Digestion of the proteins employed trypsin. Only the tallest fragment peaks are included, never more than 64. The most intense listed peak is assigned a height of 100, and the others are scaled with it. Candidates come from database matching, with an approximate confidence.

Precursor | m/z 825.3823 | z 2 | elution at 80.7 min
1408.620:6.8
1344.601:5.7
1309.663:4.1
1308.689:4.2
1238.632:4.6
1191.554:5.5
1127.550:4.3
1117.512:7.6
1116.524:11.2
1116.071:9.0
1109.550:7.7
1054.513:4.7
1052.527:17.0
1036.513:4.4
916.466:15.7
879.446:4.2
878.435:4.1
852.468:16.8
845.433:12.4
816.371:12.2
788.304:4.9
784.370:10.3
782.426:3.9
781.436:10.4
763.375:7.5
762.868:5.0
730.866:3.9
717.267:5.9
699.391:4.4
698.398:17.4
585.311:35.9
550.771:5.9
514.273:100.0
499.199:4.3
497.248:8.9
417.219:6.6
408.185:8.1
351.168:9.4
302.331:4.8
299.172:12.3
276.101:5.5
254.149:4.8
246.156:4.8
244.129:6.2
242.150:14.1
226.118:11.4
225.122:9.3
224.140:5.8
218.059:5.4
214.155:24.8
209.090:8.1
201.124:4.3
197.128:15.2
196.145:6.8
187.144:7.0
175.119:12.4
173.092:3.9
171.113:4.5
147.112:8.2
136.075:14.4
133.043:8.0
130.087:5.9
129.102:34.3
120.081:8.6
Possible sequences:
- QLGC[Carbamidomethyl]GW[Dioxidation]AM[Oxidation]LAPGNAR	0.90
Chemical formula: C68H108N22O22S2; Calculated mass: 1648.7450 Da; Precursor error: +3.1 ppm; Bonds covered: 11 of 14; Species: Homo sapiens; Measured neutral mass: 1648.750 Da
Marked peaks: 133.04 is imm(C(cam)), 171.11 is internal LG, 175.12 is y1, 214.16 is a2, 218.06 is internal GC[Carbamidomethyl], 224.14 is b2-H2O, 225.12 is b2-NH3, 226.12 is internal APG, 242.15 is b2, 246.16 is y2, 299.17 is b3, 417.22 is y4, 497.25 is y5-NH3, 499.20 is b5-NH3, 514.27 is y5, 585.31 is y6, 698.40 is y7, 717.27 is b6-NH3, 781.44 is y8-CH4SO, 788.30 is b7-NH3, 816.37 is parent-H2O++, 845.43 is y8, 852.47 is y9-CH4SO, 916.47 is y9, 1117.51 is y10-NH3, 1191.55 is y11, 1408.62 is y13